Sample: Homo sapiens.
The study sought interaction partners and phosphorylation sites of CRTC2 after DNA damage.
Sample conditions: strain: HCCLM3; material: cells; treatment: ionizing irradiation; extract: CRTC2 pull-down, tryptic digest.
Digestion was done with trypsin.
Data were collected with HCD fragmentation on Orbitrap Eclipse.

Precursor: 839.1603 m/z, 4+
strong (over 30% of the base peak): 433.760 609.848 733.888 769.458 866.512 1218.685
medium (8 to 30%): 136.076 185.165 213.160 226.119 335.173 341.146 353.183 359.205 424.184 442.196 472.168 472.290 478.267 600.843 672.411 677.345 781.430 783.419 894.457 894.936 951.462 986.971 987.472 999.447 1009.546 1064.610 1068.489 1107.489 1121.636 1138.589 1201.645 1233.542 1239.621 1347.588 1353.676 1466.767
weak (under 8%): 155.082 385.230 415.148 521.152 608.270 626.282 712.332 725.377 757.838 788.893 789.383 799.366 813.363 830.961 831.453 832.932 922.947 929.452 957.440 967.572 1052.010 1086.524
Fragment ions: 359.205: y3; 472.290: y4; 672.411: y6; 769.458: y7; 385.230: y7^2+; 866.512: y8; 433.760: y8^2+; 967.572: y9; 1064.610: y10; 1121.636: y11; 1218.685: y12; 609.848: y12^2+; 799.366: b8; 1086.524: b11; 1233.542: b12; 1347.588: b13; 1201.645: y12-17; 600.843: y12-18^2+; 1068.489: b11-18; 608.270: b12-18^2+; 757.838: b15-17^2+; 155.082: PG internal; 226.119: PQ internal; 341.146: PQD internal; 353.183: PGPT internal; 442.196: PQDT internal; 626.282: PSPQDT internal; 136.076: immonium Y
Candidates, best first:
1) TSSDSALHTSVM[Oxidation]NPSPQDTYPGPTPPSILPSR, probability 90%
PTMs: oxidation on M12
Calculated monoisotopic mass: 3352.5882 Da
Precursor mass error: +7.1 ppm
Intensity explained: 57%
Bonds covered: 13 of 31
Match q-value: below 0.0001
Source protein: CREB-regulated transcription coactivator 2 (CRTC2, Q53ET0)
Organism: Homo sapiens
Measured neutral mass: 3352.612 Da
Likely co-fragmented peptide: LVINTEEVFRPYAK/2 at m/z 839.96, with 213.160: b2; 478.267: y4; 1009.546: y8; 1138.589: y9; 1353.676: y11; 1466.767: y12